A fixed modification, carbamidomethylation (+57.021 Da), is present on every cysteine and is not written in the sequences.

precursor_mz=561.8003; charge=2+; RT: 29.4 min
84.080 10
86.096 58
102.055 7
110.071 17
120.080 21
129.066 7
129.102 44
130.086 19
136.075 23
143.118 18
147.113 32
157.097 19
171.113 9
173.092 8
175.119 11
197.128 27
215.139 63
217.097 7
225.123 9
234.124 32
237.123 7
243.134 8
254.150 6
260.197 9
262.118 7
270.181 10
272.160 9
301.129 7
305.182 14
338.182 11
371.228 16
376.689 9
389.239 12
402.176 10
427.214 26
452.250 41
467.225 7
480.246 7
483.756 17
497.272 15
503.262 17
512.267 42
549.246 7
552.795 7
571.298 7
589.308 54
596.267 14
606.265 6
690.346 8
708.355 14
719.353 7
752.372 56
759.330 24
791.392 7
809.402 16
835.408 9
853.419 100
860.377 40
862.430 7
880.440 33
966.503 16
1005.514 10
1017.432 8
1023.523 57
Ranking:
1) VGLTYHFGTK - 99%
PTMs: none
Theoretical neutral mass: 1121.5869 Da
Mass error: -0.8 ppm
Share of listed intensity explained: 72%
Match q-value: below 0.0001
Order not shown by the fragments: G8-T9
Assignments: 84.080 -> Imm-K-NH3; 86.096 -> Imm-L/I; 110.071 -> Imm-H; 120.080 -> Imm-F; 129.102 -> a2; 130.086 -> y1-NH3; 136.075 -> Imm-Y; 143.118 -> int. GL-CO; 147.113 -> y1; 157.097 -> b2; 171.113 -> int. GL; 197.128 -> int. LT-H2O; 215.139 -> int. LT; 254.150 -> int. GLT-H2O; 270.181 -> b3; 272.160 -> int. GLT; 301.129 -> int. YH; 305.182 -> y3; 371.228 -> b4; 376.689 -> y6^2+; 402.176 -> int. TYH; 427.214 -> y7^2+; 452.250 -> y4; 483.756 -> y8^2+; 503.262 -> y9-H2O^2+; 512.267 -> y9^2+; 549.246 -> int. TYHF; 552.795 -> prec-H2O^2+; 571.298 -> y5-H2O; 589.308 -> y5; 752.372 -> y6; 835.408 -> y7-H2O; 853.419 -> y7; 966.503 -> y8; 1005.514 -> y9-H2O; 1023.523 -> y9
Likely also present: NFTYEEYR [z=2] - 175.119 -> y1; 262.118 -> b2; 338.182 -> y2; 467.225 -> y3; 596.267 -> y4; 759.330 -> y5; 860.377 -> y6

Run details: The material is from Prevotella intermedia ATCC 25611 = DSM 20706. Conditions of this sample: strain: ATCC 25611; medium: brain-heart infusion and tryptic soy broth with hemin, vitamin K and cysteine; time: 24 h growth. Digestion protease: trypsin. Instrument for these spectra: Orbitrap Fusion Lumos.